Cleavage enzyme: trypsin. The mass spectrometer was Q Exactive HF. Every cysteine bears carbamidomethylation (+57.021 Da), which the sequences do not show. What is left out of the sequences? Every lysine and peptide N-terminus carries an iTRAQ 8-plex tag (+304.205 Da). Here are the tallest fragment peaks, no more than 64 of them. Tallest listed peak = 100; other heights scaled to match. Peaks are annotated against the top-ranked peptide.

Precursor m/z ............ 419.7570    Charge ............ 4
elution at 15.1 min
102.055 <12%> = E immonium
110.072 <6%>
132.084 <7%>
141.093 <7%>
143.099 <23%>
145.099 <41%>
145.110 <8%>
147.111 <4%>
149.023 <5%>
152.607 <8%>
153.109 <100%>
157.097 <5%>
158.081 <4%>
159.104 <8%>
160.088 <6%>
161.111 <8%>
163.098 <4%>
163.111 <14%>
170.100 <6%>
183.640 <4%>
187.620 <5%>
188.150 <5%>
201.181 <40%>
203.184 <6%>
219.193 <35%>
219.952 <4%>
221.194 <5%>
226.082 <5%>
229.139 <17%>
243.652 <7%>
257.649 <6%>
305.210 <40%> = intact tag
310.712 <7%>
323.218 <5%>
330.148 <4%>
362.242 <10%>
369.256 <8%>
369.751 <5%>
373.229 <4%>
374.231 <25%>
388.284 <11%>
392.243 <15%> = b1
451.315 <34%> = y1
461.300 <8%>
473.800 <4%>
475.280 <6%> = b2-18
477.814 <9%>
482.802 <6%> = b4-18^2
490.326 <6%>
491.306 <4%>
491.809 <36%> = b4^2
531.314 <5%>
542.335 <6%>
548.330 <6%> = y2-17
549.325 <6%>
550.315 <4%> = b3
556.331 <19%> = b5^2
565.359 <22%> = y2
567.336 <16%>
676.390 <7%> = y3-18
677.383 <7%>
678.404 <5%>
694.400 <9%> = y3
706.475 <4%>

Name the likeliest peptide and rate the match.
STGKENK
Posterior probability: 99%